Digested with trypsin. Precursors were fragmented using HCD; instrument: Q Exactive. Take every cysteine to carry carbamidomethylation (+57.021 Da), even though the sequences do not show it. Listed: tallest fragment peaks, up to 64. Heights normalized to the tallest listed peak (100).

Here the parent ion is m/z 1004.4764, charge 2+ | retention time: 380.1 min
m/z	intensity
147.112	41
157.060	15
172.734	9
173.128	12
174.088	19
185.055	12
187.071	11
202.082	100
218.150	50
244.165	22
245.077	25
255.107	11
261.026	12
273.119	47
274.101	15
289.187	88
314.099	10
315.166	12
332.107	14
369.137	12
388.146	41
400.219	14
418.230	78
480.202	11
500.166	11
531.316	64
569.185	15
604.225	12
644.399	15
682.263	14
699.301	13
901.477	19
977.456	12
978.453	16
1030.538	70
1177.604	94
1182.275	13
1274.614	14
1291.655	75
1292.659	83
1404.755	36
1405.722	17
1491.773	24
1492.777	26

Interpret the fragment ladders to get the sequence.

Taking the precursor at m/z 1004.4764 with its charge of 2+, we get a neutral mass of 2006.938 Da.

Here is the y series, read from the C-terminus and starting from water plus a proton (19.018):
y1 147.112: +128.094 = K
y2 218.150: +71.038 = A
y3 289.187: +71.037 = A
y4 418.230: +129.043 = E
y5 531.316: +113.086 = L/I
y6 644.399: +113.083 = L/I
y? 1030.538: +386.139 = an open gap
y? 1177.604: +147.066 = F
y? 1291.655: +114.051 = N
y? 1404.755: +113.100 = L/I
y? 1491.773: +87.018 = S
MH+ exceeds the last y ion by 516.17, corresponding to an open gap

b series (read from the N-terminus; start 1.007, a proton):
b2 202.082: +201.075 = possibly N + S
b3 273.119: +71.037 = A
b4 388.146: +115.027 = D
b6 604.225: +216.079 = possibly D + T, or E + S

Joining the ladders at b 388.146 and y 1491.773: 129.03 = E

These singly charged ions give only part of the sequence: [gap 201.075]ADESLNF[gap 386.139]LLEAAK. Leu and Ile weigh the same, so both are written L.

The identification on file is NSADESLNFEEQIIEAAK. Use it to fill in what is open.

- NS: calculated 201.075, observed 201.075
- EEQ: calculated 386.144, observed 386.139
Whole peptide: calculated 2006.943 Da, measured 2006.938.

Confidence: 99%
Marked peaks:
147.112: y1
174.088: a2
185.055: b2-NH3
187.071: int(AD)
202.082: b2
218.150: y2
245.077: int(DE)
255.107: b3-H2O
273.119: b3
289.187: y3
314.099: int(DES-H2O)
315.166: int(SLN)
332.107: int(DES)
388.146: b4
400.219: y4-H2O
418.230: y4
500.166: b5-NH3
531.316: y5
604.225: b6
644.399: y6
699.301: b7-H2O
1030.538: y9
1177.604: y10
1274.614: y11-NH3
1291.655: y11
1292.659: y11 isotope
1404.755: y12
1491.773: y13
1492.777: y13 isotope